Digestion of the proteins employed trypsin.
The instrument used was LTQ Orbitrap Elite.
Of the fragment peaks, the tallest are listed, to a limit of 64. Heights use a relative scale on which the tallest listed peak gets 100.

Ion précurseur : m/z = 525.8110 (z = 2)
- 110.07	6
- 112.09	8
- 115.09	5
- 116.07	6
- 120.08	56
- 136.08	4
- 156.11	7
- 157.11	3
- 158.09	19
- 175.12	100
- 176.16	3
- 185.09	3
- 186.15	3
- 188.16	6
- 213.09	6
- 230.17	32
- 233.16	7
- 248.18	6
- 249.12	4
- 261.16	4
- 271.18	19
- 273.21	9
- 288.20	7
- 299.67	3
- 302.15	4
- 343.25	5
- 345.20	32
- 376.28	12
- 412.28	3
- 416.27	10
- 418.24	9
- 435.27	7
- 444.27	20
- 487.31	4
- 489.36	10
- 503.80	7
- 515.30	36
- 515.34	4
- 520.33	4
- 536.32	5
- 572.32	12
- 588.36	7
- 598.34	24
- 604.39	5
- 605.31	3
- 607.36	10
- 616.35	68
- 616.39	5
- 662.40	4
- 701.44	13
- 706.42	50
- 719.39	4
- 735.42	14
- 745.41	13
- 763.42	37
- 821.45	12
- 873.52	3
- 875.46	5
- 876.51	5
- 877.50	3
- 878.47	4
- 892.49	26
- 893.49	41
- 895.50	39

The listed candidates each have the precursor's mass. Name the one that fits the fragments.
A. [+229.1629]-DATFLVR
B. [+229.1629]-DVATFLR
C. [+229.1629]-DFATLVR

Answer: B

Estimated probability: 0.99
Annotated peaks: 175.12 -> y1; 616.35 -> b4; 120.08 -> F immonium; 706.42 -> y6; 763.42 -> b5; 515.30 -> b3; 230.17 -> cleaved tag; 345.20 -> b1; 598.34 -> b4-H2O; 444.27 -> b2; 271.18 -> y2-NH3; 158.09 -> y1-NH3; 735.42 -> a5; 745.41 -> b5-H2O; 416.27 -> a2; 607.36 -> y5; 418.24 -> y3-NH3; 112.09 -> R-NH3 immonium; 588.36 -> a4; 288.20 -> y2; 233.16 -> int(FL-CO); 435.27 -> y3; 536.32 -> y4; 487.31 -> a3; 261.16 -> int(FL); 249.12 -> int(TF); 157.11 -> y1-H2O